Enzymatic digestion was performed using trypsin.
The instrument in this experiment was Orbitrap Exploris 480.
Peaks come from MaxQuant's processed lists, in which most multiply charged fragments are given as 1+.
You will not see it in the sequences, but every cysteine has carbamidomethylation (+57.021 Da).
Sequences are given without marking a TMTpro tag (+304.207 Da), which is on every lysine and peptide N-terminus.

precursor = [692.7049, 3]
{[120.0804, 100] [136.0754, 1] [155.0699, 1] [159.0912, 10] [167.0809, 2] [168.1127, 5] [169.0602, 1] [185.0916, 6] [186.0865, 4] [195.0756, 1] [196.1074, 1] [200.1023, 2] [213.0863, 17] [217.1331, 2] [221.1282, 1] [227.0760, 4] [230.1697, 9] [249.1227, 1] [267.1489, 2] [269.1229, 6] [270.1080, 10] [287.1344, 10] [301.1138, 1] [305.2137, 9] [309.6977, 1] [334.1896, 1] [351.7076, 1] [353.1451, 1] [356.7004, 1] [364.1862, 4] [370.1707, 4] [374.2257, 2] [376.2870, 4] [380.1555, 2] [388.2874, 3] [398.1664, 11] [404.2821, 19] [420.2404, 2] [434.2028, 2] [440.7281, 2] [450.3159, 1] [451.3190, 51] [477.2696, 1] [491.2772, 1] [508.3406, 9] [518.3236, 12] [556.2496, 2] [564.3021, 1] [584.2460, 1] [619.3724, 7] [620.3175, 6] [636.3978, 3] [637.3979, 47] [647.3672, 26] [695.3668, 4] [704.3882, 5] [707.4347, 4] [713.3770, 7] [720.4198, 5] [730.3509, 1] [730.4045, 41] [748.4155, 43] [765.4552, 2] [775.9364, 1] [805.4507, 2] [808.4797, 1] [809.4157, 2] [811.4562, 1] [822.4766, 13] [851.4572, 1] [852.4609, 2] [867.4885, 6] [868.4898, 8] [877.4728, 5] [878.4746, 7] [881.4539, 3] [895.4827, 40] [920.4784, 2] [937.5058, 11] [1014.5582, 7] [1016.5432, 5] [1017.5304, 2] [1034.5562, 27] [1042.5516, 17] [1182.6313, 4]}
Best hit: VNETFFPDGQWK
Confidence: 0.99
Runners-up: n/a
Molecular formula: C85[13C]14H144N18[15N]4O26
Calculated mass: 2075.0973 Da
Share of listed intensity explained: 79%
Ion assignments: 451.3190 y1, 637.3979 y2, 765.4552 y3, 822.4766 y4, 937.5058 y5, 1034.5562 y6, 404.2821 b1, 518.3236 b2, 647.3672 b3, 748.4155 b4, 895.4827 b5, 1042.5516 b6, 805.4507 y4-NH3, 920.4784 y5-NH3, 1016.5432 y6-H2O, 1017.5304 y6-NH3, 730.4045 b4-H2O, 877.4728 b5-H2O, 376.2870 a1, 619.3724 a3, 720.4198 a4, 867.4885 a5, 1014.5582 a6, 185.0916 internal PD-CO, 186.0865 internal GQ, 213.0863 internal PD, 221.1282 internal TF-CO, 249.1227 internal TF, 270.1080 internal PDG, 301.1138 internal DGQ, 398.1664 internal PDGQ, 584.2460 internal PDGQW, 120.0804 imm. F, 159.0912 imm. W, 305.2137 tag ion